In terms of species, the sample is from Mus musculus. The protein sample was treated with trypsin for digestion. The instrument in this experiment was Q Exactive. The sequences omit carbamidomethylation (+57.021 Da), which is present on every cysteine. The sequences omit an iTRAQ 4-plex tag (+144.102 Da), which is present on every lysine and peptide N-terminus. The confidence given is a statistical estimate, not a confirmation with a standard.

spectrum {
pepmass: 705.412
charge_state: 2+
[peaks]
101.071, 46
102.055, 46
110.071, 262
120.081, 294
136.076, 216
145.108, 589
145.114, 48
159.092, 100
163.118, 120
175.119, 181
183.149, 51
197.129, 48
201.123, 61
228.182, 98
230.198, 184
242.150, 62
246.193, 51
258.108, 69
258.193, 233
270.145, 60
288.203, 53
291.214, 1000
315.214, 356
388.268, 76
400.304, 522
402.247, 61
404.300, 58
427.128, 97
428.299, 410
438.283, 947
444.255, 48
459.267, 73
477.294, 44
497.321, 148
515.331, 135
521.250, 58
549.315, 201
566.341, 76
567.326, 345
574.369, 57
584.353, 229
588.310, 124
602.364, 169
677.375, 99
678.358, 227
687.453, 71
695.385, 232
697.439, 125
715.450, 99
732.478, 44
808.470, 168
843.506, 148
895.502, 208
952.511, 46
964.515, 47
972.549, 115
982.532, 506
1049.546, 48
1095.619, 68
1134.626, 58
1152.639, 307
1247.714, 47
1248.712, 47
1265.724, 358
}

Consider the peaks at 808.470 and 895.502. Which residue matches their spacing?
The gap amounts to 87.032; the matching residue is serine (S) at residue mass 87.032.

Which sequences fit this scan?
LGISSLQEFK, probability 99%

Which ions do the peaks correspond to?
y1 291.214 | y2 438.283 | y3 567.326 | y4 695.385 | y5 808.470 | y6 895.502 | y7 982.532 | y8 1095.619 | y9 1152.639 | b1 258.193 | b2 315.214 | b3 428.299 | b4 515.331 | b5 602.364 | b6 715.450 | b7 843.506 | b8 972.549 | y3-18 549.315 | y4-18 677.375 | y4-17 678.358 | y7-18 964.515 | y9-18 1134.626 | b4-18 497.321 | b5-18 584.353 | b6-18 697.439 | a1 230.198 | a3 400.304 | a5 574.369 | a6 687.453 | internal IS 201.123 | internal LQ 242.150 | internal QE 258.108 | imm Q 101.071 | imm E 102.055 | imm F 120.081 | tag ion 145.108

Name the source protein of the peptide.
Tumor protein D52 (Tpd52, Q62393), residues 110 to 119.